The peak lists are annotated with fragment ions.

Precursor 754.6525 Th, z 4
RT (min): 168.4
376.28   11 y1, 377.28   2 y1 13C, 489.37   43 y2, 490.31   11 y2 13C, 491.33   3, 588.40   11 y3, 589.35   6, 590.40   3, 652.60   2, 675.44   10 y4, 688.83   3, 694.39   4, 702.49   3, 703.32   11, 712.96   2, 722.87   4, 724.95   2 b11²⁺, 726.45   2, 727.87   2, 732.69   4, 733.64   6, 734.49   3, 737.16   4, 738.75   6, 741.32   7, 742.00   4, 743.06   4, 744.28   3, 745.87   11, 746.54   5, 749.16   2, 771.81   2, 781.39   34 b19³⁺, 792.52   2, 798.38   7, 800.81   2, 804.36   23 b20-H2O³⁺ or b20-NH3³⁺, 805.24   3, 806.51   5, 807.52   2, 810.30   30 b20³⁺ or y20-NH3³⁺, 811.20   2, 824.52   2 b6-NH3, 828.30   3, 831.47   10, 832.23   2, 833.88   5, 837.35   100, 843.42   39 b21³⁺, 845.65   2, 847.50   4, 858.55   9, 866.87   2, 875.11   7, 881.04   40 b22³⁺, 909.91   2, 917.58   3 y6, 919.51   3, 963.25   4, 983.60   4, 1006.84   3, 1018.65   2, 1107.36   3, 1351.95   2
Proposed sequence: (+229.16)-EIVNVGHSFHVVFDDSSNQSVLK(+229.16) [secure]
Formula: C129[13C]8H213N33[15N]2O41 | Theoretical neutral mass: 3014.5867 Da | Precursor error: -1.9 ppm | Explained intensity: 47% | Bond coverage: 6 of 22 | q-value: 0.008 | Source protein: Carbonic anhydrase 1 (Ca1, B0BNN3) | Protein positions: 59-81 | Protein's organism: Rattus norvegicus | Precursor neutral mass: 3014.581 Da | Residues whose order the peaks leave open: E1-V11, V12-S17, N18-Q19

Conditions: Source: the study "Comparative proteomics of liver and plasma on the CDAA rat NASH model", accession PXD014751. The origin of the sample is Rattus norvegicus. The enzyme used for digestion was trypsin. Measured on Orbitrap Fusion Lumos (CID). Fragments were measured at unit resolution, so match them within 0.5 m/z.